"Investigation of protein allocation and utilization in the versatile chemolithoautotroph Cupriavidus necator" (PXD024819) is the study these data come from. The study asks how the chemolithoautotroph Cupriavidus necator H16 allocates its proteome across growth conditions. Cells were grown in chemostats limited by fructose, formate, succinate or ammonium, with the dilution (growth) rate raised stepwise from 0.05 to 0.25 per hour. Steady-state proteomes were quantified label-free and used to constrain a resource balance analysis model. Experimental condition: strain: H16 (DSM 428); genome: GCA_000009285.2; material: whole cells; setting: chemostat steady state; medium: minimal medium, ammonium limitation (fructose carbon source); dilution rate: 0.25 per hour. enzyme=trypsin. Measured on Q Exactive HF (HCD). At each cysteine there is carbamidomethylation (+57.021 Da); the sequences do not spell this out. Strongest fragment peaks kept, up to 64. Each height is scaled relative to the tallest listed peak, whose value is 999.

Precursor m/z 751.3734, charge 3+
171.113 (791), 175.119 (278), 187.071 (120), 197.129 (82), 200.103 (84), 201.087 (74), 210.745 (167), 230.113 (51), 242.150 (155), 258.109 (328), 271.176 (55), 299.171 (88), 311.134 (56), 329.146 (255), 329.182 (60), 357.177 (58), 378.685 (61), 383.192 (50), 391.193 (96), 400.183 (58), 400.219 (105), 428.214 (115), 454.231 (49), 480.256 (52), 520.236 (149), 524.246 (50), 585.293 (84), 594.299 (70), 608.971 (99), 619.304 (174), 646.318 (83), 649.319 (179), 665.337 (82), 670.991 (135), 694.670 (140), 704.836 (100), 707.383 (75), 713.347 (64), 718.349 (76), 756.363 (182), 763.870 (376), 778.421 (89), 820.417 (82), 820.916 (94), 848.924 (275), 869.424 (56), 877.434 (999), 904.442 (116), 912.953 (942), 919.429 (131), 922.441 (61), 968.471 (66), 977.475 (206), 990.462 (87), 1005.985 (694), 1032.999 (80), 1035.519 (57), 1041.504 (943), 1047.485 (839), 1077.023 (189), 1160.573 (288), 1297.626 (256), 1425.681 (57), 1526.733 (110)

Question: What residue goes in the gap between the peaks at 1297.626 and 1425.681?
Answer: The difference is 128.055, which corresponds to glutamine (Q), residue mass 128.059.

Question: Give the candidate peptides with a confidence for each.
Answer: VAAGEAGGITQHIGAYHVETDR
Estimated confidence: 99%

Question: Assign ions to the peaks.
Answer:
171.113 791 b2
175.119 278 y1
187.071 120 GE internal
197.129 82 n/a
200.103 84 AAG internal
201.087 74 EA internal
210.745 167 n/a
230.113 51 TQ internal
242.150 155 b3
258.109 328 AGE internal
271.176 55 a4
299.171 88 b4
311.134 56 n/a
329.146 255 AAGE internal
329.182 60 GGIT internal
357.177 58 n/a
378.685 61 y6++
383.192 50 n/a
391.193 96 y3
400.183 58 n/a
400.219 105 a5
428.214 115 b5
454.231 49 n/a
480.256 52 ITQH internal
520.236 149 y4
524.246 50 y9++
585.293 84 n/a
594.299 70 n/a
608.971 99 n/a
619.304 174 y5
646.318 83 n/a
649.319 179 y11++
665.337 82 n/a
670.991 135 y19+++
694.670 140 y20+++
704.836 100 y12-NH3++
707.383 75 n/a
713.347 64 y12++
718.349 76 y21+++
756.363 182 y6
763.870 376 y13++
778.421 89 n/a
820.417 82 y14++
820.916 94 y14++ isotope
848.924 275 y15++
869.424 56 n/a
877.434 999 y16++
904.442 116 y17-NH3++
912.953 942 y17++
919.429 131 y7
922.441 61 n/a
968.471 66 y18-H2O++
977.475 206 y18++
990.462 87 y8
1005.985 694 y19++
1032.999 80 y20-NH3++
1035.519 57 n/a
1041.504 943 y20++
1047.485 839 y9
1077.023 189 y21++
1160.573 288 y10
1297.626 256 y11
1425.681 57 y12
1526.733 110 y13